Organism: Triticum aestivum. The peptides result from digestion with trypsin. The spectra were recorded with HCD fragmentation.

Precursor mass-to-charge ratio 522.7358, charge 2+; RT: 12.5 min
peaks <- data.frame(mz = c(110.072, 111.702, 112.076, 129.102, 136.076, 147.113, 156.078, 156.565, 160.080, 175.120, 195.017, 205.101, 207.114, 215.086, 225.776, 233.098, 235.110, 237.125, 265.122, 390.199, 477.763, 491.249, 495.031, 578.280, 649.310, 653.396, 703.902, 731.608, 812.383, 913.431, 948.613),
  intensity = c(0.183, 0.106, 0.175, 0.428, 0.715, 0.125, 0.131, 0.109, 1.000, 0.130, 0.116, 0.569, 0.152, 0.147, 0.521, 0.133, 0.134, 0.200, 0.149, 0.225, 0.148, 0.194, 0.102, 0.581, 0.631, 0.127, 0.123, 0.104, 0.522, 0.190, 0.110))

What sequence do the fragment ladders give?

The 2+ precursor at m/z 522.7358 corresponds to a neutral mass of 1043.457 Da.

y ladder as read from the C-terminus, with water plus a proton (19.018) as the base:
y1 147.113: +128.095 = K
y3 390.199: +243.086 = perhaps D + Q, or E + N, or G + W (order unknown)
y4 491.249: +101.050 = T
y5 578.280: +87.031 = S
y6 649.310: +71.030 = A
y7 812.383: +163.073 = Y
y8 913.431: +101.048 = T
Mass difference, last y ion to MH+: 131.03 = M

Reading, N- to C-terminus: MTYAST<gap 243.086>K (unresolved stretches are given as masses).

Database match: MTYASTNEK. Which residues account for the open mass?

243.086: NE, 243.086 by calculation
Total: 1043.459 Da calculated, 1043.457 Da from the precursor.

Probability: 0.99
Fragment assignments:
147.113 y1
390.199 y3
491.249 y4
578.280 y5
649.310 y6
812.383 y7
913.431 y8
233.098 b2
129.102 y1-H2O
237.125 y4-H2O^2
215.086 b2-H2O
205.101 a2
207.114 internal YA-CO
235.110 internal YA
136.076 Imm-Y